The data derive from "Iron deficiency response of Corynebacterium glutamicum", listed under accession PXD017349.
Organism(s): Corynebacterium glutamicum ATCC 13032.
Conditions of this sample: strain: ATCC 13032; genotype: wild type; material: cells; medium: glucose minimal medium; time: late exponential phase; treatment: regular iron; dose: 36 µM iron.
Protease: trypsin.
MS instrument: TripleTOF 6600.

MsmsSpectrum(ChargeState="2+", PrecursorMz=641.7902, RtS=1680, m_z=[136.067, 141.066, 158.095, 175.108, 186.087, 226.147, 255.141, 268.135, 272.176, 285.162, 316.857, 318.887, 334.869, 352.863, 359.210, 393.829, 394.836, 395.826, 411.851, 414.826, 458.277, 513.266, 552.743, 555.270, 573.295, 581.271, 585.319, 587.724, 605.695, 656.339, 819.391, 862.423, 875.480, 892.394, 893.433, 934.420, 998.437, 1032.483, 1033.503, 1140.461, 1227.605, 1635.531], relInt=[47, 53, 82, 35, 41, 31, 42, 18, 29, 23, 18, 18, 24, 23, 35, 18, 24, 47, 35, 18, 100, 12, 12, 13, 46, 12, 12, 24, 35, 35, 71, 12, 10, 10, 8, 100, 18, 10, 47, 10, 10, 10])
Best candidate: NAVDYM(+15.99)DVSPR
Match probability: 99%
Modified residues: oxidation on M6 | Formula: C53H83N15O20S | Error: -0.1 ppm | Backbone bonds with an ion: 6 of 10 | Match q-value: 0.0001 | Source protein: DNA-directed RNA polymerase subunit beta (rpoB, Q8NT26) | Protein's organism: Corynebacterium glutamicum | Neutral mass: 1281.566 Da
Fragment annotation:
272.176 → y2
359.210 → y3
458.277 → y4
573.295 → y5
998.437 → y8
186.087 → b2
285.162 → b3
255.141 → y2-NH3
656.339 → y6-CH4SO
1033.503 → y9-CH4SO
268.135 → b3-NH3
158.095 → a2